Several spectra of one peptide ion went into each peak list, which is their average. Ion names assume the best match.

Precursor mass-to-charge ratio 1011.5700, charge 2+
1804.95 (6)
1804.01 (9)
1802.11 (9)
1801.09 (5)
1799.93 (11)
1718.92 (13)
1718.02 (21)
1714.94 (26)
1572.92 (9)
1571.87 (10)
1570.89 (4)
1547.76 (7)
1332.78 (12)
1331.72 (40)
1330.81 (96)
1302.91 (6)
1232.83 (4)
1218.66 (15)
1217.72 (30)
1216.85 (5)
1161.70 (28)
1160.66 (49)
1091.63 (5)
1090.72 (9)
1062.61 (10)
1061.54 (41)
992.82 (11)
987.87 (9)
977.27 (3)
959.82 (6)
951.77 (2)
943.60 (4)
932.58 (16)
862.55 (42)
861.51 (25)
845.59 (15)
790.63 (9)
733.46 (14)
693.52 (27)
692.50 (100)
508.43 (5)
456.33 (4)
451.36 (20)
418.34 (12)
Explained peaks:
y1: 451.36
y2: 508.43
y4: 692.50
y6: 862.55
y8: 1090.72
y9: 1161.70
y10: 1232.83
y13: 1547.76
b4: 733.46
b5: 790.63
b6: 861.51
b7: 932.58
b8: 1061.54
b9: 1160.66
b10: 1217.72
b11: 1330.81
b14: 1571.87
y6-NH3: 845.59
y7-H2O: 943.60
a11: 1302.91
y4 isotope: 693.52
b8 isotope: 1062.61
y8 isotope: 1091.63
b10 isotope: 1218.66
b11 isotope: 1331.72
b14 isotope: 1572.92
Leading candidate: [+304.2054]-AVEEGAAEVGIPSGK[+304.2054] (secure)
Modifications: an iTRAQ 8-plex tag on the N-terminus and an iTRAQ 8-plex tag on K15
Molecular formula: C74[13C]14H148N22[15N]2O29
Calculated mass: 2021.1254 Da
Explained intensity: 79%
Backbone bonds with an ion: 11 of 14
Organism: Arabidopsis thaliana
Residues the ladder does not order: A1-V2, P12-S13

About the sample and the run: The origin of the sample is Arabidopsis thaliana. Fragmentation | CID. MS2 resolution: low (0.5 m/z tolerance).